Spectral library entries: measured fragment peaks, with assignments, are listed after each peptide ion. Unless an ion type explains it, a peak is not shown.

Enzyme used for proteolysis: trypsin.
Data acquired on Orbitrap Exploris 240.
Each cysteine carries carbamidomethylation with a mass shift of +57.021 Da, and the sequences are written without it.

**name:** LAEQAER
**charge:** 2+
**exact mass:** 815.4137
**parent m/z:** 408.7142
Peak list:
703.337(100) = y6;632.299(96) = y5;157.134(58) = a2;503.257(44) = y4;375.199(29) = y3;185.129(29) = b2;175.119(20) = y1;614.290(13) = y5-18;485.246(13) = y4-18;486.231(12) = y4-17
304.161(10) = y2;358.172(7) = y3-17;201.087(7) = internal AE;173.092(6) = internal AE-28
Match confidence: 90%